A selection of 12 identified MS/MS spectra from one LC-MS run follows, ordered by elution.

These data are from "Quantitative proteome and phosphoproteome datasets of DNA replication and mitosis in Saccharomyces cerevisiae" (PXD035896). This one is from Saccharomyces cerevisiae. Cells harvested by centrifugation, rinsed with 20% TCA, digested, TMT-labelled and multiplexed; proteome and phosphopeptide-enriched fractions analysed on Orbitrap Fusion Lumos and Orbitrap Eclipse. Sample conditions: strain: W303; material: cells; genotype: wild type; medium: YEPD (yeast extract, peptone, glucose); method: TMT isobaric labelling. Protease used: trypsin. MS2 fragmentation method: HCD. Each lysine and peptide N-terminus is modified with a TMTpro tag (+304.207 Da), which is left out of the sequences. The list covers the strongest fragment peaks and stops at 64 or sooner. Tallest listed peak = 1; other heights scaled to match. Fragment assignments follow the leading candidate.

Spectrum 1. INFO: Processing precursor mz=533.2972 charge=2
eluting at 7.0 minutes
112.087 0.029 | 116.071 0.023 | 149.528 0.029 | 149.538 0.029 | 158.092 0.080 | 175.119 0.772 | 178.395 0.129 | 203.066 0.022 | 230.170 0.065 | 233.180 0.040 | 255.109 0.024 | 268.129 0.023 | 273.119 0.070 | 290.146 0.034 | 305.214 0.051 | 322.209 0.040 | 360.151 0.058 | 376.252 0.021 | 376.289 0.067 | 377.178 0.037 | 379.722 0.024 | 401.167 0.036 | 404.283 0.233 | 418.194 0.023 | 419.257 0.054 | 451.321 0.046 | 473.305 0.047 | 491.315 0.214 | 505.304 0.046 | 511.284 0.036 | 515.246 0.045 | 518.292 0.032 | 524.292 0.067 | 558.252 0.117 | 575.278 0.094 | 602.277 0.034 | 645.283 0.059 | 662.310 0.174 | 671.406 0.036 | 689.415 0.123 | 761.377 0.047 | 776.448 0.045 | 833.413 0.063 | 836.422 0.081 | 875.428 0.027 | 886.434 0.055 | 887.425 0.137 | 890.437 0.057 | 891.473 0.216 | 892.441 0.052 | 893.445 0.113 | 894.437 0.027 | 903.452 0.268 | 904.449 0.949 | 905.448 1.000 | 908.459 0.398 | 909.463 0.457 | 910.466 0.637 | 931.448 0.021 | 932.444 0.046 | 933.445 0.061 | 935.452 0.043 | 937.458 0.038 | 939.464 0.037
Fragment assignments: R-17 immonium (112.087) | y1-17 (158.092) | y1 (175.119) | y2-17 (273.119) | y2 (290.146) | tag ion (305.214) | y3-17 (360.151) | a1 (376.289) | y3 (377.178) | internal PTSD (401.167) | b1 (404.283) | b2-18 (473.305) | b2 (491.315) | prec-18^2 (524.292) | y5-17 (558.252) | y5 (575.278) | y6-17 (645.283) | y6 (662.310) | b4-18 (671.406) | b4 (689.415) | b5 (776.448) | b6 (891.473)
Rank 1: VSPTSDR, 0.98

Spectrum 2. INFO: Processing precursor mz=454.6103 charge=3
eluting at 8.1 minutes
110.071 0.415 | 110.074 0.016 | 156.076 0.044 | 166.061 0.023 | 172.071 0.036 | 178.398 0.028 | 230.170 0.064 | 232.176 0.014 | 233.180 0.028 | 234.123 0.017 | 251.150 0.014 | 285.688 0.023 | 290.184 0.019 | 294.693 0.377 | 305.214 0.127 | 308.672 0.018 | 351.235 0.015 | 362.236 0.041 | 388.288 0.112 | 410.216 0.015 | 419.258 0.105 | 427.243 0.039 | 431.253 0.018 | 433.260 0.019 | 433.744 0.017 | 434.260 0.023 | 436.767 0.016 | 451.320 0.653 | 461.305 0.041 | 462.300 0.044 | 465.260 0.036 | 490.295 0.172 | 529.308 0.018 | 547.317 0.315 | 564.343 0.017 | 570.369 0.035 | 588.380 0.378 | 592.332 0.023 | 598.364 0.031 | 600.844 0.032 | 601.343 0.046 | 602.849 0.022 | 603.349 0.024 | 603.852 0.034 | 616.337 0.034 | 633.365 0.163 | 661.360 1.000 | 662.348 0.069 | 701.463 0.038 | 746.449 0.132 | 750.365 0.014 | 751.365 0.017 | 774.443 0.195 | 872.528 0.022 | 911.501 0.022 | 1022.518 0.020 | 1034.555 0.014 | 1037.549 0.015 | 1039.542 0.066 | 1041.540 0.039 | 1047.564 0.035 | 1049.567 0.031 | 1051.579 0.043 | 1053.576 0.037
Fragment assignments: H immonium (110.071) | internal GN (172.071) | internal IH (251.150) | y2^2 (294.693) | tag ion (305.214) | y3^2 (351.235) | b1 (362.236) | b2 (419.258) | y5^2 (436.767) | y1 (451.320) | a3 (462.300) | b3 (490.295) | b4-18 (529.308) | b4 (547.317) | y2-18 (570.369) | y2 (588.380) | a5 (633.365) | b5 (661.360) | y3 (701.463) | a6 (746.449) | b6 (774.443) | y5 (872.528) | b7 (911.501)
Rank 1: GGAGNIHK, 0.99

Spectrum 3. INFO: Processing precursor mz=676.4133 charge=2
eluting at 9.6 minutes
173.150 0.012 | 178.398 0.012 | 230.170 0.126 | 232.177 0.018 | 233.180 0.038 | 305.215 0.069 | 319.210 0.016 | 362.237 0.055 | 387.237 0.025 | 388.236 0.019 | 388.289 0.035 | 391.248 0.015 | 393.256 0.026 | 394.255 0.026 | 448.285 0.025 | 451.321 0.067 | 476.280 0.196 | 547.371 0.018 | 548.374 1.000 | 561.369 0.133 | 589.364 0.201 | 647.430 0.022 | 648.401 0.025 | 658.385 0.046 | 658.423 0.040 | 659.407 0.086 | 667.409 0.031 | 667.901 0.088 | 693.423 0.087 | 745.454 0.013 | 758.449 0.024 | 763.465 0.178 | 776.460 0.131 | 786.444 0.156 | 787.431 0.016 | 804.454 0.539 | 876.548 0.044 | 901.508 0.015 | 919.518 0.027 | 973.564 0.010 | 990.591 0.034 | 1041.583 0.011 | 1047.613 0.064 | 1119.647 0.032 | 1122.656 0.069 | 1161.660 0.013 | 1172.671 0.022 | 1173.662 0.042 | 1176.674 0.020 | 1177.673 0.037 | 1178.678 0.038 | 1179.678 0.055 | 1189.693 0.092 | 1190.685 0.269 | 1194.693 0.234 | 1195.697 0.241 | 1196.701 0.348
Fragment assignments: tag ion (305.215) | b1 (362.237) | a2 (448.285) | y1 (451.321) | b2 (476.280) | y2 (548.374) | a3 (561.369) | b3 (589.364) | b4-18 (658.385) | y3-18 (658.423) | y3-17 (659.407) | prec-18^2 (667.409) | prec-17^2 (667.901) | y4-18 (745.454) | y4 (763.465) | a5 (776.460) | b5-18 (786.444) | b5-17 (787.431) | b5 (804.454) | y5 (876.548) | b6 (901.508) | y6-17 (973.564) | y6 (990.591)
Rank 1: GNISQPK, 0.98

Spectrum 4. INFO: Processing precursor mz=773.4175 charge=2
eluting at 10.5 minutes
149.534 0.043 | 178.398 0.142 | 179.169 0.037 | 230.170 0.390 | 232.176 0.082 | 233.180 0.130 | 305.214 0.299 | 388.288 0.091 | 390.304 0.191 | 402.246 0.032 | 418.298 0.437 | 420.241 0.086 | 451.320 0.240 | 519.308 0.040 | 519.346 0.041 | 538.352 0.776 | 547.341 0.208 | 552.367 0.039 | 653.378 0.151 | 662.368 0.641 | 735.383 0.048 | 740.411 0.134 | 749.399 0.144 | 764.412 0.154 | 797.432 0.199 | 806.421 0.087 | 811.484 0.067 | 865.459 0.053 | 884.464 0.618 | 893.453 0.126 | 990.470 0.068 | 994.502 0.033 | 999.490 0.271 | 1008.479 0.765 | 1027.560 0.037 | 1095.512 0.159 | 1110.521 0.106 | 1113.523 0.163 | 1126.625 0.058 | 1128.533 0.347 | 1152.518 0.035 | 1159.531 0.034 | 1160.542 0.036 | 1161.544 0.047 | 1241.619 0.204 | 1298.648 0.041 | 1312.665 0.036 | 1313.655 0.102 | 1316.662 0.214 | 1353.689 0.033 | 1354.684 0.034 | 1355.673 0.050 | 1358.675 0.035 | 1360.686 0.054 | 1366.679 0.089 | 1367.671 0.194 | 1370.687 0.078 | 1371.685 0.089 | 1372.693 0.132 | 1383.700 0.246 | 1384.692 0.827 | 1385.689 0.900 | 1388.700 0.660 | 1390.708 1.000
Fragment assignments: tag ion (305.214) | a1 (390.304) | b1 (418.298) | y1 (451.320) | a2 (519.346) | y2 (538.352) | b2 (547.341) | y3 (653.378) | b3 (662.368) | y4 (740.411) | b4 (749.399) | prec-18^2 (764.412) | y5 (797.432) | b5 (806.421) | a6 (865.459) | y6 (884.464) | b6 (893.453) | b7-18 (990.470) | y7 (999.490) | b7 (1008.479) | b8 (1095.512) | y8-18 (1110.521) | y8 (1128.533)
Rank 1: LEDSGSDSK, 0.99

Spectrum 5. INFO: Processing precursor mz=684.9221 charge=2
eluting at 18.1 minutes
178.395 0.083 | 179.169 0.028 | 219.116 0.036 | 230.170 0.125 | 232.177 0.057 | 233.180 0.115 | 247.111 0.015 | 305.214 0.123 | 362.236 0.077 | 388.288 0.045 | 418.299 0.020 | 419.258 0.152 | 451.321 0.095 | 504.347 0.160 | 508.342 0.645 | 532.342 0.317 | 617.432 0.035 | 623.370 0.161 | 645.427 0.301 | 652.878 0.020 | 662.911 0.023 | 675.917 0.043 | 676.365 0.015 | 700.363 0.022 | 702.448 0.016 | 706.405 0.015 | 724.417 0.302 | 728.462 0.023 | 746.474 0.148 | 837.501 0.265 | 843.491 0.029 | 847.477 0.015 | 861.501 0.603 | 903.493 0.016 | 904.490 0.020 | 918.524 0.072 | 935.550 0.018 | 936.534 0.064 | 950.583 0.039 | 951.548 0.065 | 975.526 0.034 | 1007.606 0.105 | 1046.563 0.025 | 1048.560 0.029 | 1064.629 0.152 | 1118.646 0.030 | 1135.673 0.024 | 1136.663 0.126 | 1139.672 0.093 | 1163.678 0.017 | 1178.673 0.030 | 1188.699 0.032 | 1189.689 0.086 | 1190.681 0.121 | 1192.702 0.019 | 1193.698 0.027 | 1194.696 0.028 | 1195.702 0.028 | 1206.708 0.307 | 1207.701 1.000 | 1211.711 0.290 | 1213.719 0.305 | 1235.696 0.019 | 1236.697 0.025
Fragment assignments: tag ion (305.214) | b1 (362.236) | b2 (419.258) | y1 (451.321) | a3 (504.347) | y2 (508.342) | b3 (532.342) | a4 (617.432) | y3 (623.370) | b4 (645.427) | prec-18^2 (675.917) | y4-18 (706.405) | y4 (724.417) | b5-18 (728.462) | b5 (746.474) | y5 (837.501) | b6-18 (843.491) | b6 (861.501) | b7 (918.524) | y6 (950.583) | y7 (1007.606)
Rank 1: GGILTDGK, 0.99

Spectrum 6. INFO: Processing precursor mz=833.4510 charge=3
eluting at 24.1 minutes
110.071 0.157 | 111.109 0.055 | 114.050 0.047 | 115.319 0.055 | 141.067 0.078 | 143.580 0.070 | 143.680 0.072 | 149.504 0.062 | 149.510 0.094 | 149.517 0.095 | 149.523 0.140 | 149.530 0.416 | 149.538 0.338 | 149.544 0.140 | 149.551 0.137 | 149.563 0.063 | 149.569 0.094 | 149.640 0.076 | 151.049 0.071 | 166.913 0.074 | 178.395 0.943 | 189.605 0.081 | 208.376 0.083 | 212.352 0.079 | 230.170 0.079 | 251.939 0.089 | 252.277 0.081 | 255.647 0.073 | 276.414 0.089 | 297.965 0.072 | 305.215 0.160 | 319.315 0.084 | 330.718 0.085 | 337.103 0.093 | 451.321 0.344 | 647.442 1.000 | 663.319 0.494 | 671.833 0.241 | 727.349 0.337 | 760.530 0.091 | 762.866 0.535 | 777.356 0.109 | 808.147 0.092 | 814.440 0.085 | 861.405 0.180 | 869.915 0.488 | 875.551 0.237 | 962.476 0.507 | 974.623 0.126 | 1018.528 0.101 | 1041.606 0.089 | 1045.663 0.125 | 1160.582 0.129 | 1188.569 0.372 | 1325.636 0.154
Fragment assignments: H immonium (110.071) | tag ion (305.215) | y1 (451.321) | y3 (647.442) | b9^2 (663.319) | b10^2 (727.349) | y4 (760.530) | b11^2 (762.866) | b13-17^2 (861.405) | b13^2 (869.915) | y5 (875.551) | b6 (962.476) | y6 (974.623) | y7 (1045.663) | a8 (1160.582) | b8 (1188.569) | b9 (1325.636)
Rank 1: VNEGEEPEHQAVDIPVK, 0.99

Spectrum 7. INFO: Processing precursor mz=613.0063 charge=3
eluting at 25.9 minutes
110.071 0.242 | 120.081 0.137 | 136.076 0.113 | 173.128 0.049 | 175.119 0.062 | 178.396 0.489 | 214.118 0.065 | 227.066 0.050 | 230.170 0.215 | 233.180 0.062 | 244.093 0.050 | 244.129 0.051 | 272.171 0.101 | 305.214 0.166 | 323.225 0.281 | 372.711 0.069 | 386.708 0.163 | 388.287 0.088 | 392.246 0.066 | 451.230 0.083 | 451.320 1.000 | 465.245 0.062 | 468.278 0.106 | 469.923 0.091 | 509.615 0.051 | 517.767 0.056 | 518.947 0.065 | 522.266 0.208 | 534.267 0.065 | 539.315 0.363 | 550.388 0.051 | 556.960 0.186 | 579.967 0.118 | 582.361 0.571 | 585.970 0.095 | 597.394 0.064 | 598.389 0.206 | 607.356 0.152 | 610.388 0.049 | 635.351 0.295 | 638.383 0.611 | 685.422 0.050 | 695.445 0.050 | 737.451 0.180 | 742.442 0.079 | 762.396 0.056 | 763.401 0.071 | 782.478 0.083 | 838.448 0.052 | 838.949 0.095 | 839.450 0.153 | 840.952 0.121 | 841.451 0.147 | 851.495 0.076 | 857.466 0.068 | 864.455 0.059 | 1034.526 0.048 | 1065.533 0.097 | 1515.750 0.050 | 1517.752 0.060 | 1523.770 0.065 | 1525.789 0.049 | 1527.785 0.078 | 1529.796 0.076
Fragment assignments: F immonium (120.081) | Y immonium (136.076) | tag ion (305.214) | y1 (451.320) | b1 (468.278) | b2 (539.315) | y2 (598.389) | a3 (610.388) | b3 (638.383) | y3 (685.422) | b4 (737.451) | y4 (742.442) | y5-18 (839.450) | b5 (851.495) | y5 (857.466)
Rank 1: YAVVNEDGSFK, 0.99

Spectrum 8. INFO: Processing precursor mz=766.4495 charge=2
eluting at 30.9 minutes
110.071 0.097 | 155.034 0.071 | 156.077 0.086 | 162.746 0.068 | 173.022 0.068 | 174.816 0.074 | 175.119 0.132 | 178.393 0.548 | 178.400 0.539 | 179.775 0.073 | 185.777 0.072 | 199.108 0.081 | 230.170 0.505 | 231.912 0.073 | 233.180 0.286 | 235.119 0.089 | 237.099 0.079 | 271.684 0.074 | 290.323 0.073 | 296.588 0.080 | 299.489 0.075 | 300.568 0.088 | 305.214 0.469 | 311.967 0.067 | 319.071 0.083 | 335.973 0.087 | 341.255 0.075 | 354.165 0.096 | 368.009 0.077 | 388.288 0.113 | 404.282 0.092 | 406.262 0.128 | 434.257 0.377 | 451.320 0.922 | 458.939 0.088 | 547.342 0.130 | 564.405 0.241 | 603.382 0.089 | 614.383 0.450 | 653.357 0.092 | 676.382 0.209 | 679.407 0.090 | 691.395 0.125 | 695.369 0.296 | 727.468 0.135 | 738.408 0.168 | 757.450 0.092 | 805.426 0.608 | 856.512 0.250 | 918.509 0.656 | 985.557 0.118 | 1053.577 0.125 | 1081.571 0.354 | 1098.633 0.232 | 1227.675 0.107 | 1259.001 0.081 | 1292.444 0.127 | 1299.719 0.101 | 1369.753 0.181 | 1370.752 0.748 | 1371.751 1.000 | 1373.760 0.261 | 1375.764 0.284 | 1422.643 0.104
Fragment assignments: tag ion (305.214) | a1 (406.262) | b1 (434.257) | y1 (451.320) | b2 (547.342) | y2 (614.383) | b3 (676.382) | y3 (727.468) | b4 (805.426) | y4 (856.512) | b5 (918.509) | y5 (985.557) | a6 (1053.577) | b6 (1081.571) | y6 (1098.633)
Rank 1: ELEELYK, 0.98

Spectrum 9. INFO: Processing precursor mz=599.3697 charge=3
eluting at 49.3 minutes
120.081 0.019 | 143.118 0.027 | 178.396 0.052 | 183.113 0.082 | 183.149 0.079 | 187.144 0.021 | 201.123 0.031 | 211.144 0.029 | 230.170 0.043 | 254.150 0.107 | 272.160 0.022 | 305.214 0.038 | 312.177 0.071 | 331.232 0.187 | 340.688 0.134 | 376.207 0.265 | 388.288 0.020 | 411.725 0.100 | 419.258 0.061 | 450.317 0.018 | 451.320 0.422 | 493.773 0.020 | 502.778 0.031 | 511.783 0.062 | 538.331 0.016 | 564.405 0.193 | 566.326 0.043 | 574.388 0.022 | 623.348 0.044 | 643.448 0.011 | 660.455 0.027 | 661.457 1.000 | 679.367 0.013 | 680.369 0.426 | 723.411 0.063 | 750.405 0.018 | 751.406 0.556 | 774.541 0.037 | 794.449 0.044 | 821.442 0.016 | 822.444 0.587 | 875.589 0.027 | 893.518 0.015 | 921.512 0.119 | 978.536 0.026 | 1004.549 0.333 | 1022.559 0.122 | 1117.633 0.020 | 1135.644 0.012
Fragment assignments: F immonium (120.081) | internal VT-18 (183.113) | internal IP-28 (183.149) | internal VT (201.123) | internal IP (211.144) | internal AVT-18 (254.150) | internal AVT (272.160) | tag ion (305.214) | y3^2 (331.232) | b1 (419.258) | y1 (451.320) | a2 (538.331) | y2 (564.405) | b2 (566.326) | b3 (623.348) | y3-18 (643.448) | y3 (661.457) | b4 (680.369) | a5 (723.411) | b5 (751.406) | y4 (774.541) | a6 (794.449) | b6 (822.444) | y5 (875.589) | a7 (893.518) | b7 (921.512) | b8-18 (1004.549) | b8 (1022.559) | b9-18 (1117.633) | b9 (1135.644)
Rank 1: NFGGAAVTIPLK, 0.99

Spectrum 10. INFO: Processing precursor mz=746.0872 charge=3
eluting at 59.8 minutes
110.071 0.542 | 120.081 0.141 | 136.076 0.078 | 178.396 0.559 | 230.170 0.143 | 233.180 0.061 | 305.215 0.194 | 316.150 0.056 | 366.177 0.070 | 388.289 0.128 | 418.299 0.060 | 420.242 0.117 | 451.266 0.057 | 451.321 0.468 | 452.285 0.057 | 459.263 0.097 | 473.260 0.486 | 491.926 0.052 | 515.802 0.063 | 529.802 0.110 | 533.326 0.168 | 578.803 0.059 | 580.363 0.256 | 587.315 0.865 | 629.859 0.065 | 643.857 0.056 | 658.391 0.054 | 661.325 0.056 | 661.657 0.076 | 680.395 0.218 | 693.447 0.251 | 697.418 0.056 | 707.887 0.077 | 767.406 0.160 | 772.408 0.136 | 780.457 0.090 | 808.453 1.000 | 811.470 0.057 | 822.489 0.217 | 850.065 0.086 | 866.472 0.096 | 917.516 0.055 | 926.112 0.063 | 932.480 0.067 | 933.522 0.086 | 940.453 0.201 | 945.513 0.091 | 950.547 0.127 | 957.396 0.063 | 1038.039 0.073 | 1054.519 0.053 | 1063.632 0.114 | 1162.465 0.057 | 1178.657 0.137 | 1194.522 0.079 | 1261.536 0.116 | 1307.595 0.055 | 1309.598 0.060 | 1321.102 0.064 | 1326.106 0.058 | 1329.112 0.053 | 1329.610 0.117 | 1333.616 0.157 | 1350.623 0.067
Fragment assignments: H immonium (110.071) | F immonium (120.081) | tag ion (305.215) | internal HID (366.177) | b1 (420.242) | y1 (451.321) | b5^2 (473.260) | b6^2 (529.802) | b2 (533.326) | b7-17^2 (578.803) | y2 (580.363) | b7^2 (587.315) | b8^2 (643.857) | b3 (680.395) | y3 (693.447) | b9^2 (707.887) | b10^2 (772.408) | a4 (780.457) | b4 (808.453) | y4 (822.489) | a5 (917.516) | y5-17 (933.522) | b5 (945.513) | y5 (950.547) | y6 (1063.632) | y7 (1178.657)
Rank 1: DLFQHIDIQELEK, 0.99

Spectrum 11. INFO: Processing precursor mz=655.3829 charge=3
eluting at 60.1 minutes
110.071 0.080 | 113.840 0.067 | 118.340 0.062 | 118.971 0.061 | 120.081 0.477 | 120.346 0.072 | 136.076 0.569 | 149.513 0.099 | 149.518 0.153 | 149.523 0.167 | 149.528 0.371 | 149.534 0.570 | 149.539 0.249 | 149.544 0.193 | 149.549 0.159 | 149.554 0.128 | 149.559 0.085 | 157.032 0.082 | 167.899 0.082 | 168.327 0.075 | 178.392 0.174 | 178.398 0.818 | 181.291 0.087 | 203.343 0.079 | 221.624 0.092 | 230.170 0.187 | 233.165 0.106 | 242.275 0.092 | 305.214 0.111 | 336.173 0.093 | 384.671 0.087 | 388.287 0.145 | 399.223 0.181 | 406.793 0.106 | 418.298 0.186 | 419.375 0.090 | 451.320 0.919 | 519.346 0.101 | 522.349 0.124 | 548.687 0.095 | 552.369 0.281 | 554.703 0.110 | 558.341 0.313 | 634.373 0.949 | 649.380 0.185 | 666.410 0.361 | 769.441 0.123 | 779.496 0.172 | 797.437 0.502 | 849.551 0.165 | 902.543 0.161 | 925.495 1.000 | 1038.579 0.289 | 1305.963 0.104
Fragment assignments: F immonium (120.081) | Y immonium (136.076) | tag ion (305.214) | b1 (418.298) | y1 (451.320) | b2 (519.346) | y2 (552.369) | b3 (634.373) | prec-18^3 (649.380) | y3 (666.410) | a4 (769.441) | y4 (779.496) | b4 (797.437) | b5 (925.495) | b6 (1038.579)
Rank 1: LTDYQLFLNTK, 0.99

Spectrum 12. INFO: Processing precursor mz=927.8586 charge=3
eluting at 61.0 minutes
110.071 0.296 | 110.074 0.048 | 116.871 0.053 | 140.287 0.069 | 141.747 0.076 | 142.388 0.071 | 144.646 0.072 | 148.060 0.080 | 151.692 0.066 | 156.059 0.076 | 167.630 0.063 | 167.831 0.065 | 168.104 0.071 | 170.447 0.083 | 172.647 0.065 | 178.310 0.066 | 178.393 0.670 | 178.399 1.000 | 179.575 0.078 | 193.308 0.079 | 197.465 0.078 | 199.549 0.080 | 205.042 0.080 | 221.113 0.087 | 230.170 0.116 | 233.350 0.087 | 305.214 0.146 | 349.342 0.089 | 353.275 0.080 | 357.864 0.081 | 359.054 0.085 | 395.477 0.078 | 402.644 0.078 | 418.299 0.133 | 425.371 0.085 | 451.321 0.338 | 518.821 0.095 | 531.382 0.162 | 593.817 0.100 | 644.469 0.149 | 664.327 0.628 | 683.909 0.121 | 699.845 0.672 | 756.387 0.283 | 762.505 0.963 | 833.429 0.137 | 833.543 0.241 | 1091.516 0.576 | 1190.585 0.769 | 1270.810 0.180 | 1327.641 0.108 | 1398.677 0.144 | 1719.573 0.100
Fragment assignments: H immonium (110.071) | tag ion (305.214) | y1 (451.321) | b9^2 (664.327) | b10^2 (699.845) | b11^2 (756.387) | y4 (762.505) | b5 (833.429) | y5 (833.543) | b7 (1091.516) | b8 (1190.585) | y9 (1270.810) | b9 (1327.641) | b10 (1398.677)
Rank 1: ENDGIEEVHAIPLNIAPTLK, 0.90